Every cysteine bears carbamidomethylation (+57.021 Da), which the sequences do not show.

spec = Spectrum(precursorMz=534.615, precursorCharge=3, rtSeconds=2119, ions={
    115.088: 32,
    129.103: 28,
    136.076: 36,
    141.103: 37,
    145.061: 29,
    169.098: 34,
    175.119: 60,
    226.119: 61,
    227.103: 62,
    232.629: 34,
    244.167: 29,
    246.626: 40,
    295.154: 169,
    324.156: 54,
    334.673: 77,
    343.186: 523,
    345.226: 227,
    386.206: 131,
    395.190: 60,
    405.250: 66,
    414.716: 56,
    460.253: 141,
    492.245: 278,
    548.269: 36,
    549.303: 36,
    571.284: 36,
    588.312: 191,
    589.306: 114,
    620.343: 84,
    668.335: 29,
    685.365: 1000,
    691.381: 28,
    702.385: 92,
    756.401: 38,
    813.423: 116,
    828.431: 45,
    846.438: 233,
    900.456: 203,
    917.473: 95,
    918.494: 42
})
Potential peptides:
- APEPPPLSGAPQDGIR, probability 98%
Backbone bonds with an ion: 11 of 15 | Source protein: Glycoprotein integral membrane protein 1 (GINM1, Q9NU53) | Protein positions: 29-44 | Measured neutral mass: 1600.823 Da | Residues the ladder does not order: A1-P2, E3-P4, P6-L7, G14-I15
Fragment annotation: {"141.103": "a2", "145.061": "internal SG", "169.098": "b2", "175.119": "y1", "226.119": "internal PQ", "227.103": "internal PE", "324.156": "internal PEP", "334.673": "y6-NH3++", "343.186": "y6++", "345.226": "y3", "395.190": "b4", "405.250": "internal PPPL", "460.253": "y4", "492.245": "b5", "549.303": "internal PPPLSG", "571.284": "b6-H2O", "588.312": "y5", "668.335": "y6-NH3", "685.365": "y6", "702.385": "b7", "756.401": "y7", "813.423": "y8", "828.431": "b9-H2O", "846.438": "b9", "900.456": "y9", "917.473": "b10"}

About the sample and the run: The sample is from Homo sapiens. Acquired with HCD fragmentation.